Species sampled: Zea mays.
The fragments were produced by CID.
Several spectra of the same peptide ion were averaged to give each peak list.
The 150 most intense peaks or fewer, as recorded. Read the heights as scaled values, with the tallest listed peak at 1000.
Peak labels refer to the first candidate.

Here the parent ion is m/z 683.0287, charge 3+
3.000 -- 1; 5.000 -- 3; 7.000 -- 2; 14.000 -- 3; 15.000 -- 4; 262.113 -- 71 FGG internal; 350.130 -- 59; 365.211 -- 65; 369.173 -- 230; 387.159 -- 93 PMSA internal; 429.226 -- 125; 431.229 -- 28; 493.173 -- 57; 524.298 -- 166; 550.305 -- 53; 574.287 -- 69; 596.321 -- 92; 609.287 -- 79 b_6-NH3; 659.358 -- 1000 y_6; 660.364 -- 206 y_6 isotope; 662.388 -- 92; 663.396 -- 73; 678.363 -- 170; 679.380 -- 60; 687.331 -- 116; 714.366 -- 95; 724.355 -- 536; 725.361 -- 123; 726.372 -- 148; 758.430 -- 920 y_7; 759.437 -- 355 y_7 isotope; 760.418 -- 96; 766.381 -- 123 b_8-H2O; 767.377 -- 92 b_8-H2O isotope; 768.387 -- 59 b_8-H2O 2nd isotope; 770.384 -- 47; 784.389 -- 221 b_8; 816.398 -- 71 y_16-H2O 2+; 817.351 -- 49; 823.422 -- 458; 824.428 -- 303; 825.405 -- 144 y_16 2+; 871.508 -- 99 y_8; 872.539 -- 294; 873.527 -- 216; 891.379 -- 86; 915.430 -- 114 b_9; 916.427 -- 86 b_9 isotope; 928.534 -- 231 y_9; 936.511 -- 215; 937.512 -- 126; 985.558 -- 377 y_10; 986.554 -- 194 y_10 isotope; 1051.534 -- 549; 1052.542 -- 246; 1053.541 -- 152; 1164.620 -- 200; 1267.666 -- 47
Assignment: AVLNPMSAMFGGIVGQEVVK
Estimated confidence: fairly high, 90%
Calculated mass: 2046.0642 Da
Bonds covered: 8 of 19
Residues whose order the peaks leave open: A1-N4, P5-A8, G15-K20